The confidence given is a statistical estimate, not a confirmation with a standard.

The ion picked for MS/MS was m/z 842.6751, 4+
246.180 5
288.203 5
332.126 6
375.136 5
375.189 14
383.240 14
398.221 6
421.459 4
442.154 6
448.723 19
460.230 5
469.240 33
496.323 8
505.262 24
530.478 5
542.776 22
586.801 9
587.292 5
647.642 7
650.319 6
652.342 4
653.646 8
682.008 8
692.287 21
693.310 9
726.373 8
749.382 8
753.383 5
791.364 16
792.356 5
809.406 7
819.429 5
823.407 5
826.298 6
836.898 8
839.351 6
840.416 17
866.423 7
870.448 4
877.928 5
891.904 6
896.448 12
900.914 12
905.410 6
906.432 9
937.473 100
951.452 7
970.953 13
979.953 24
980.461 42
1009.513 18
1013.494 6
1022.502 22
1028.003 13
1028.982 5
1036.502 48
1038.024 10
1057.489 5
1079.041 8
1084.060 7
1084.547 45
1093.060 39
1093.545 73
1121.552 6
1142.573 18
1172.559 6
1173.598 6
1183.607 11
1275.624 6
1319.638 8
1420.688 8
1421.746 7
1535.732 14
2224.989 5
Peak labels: {"246.18": "y2", "383.24": "y3", "496.32": "y4", "726.37": "y6", "840.42": "y7", "937.47": "y8", "469.24": "y8++", "1084.55": "y9", "542.78": "y9++", "1183.61": "y10", "398.22": "b4", "749.38": "b7", "375.19": "b7++", "896.45": "b8", "448.72": "b8++", "1009.51": "b9", "505.26": "b9++", "586.80": "b10++", "1319.64": "b11", "1420.69": "b12", "1535.73": "b13", "836.90": "b14++", "900.91": "b16++", "951.45": "b17++", "979.95": "b18++", "653.65": "b18+++", "1036.50": "b19++", "1093.06": "b20++", "1142.57": "b21++", "823.41": "y7-NH3", "460.23": "y8-H2O++", "891.90": "b16-H2O++", "970.95": "b18-H2O++", "1028.00": "b19-NH3++", "1084.06": "b20-H2O++", "442.15": "int PNDD", "980.46": "b18++ M+1"}
Best match: SGPRDHVFIYFTDHGATGILVFPNDDLHVK (high)
Modifications: none | Molecular formula: C155H227N41O44 | Theoretical neutral mass: 3366.6786 Da | Backbone bonds with an ion: 21 of 29 | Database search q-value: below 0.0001 | Protein: Legumain (Lgmn, O89017) | Order taken from the database: S1-R4, D5-V7, G15-A16, V29-K30

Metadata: Species: Mus musculus. Proteins were digested with trypsin. The instrument in this experiment was Orbitrap Exploris 480; ions were fragmented by HCD.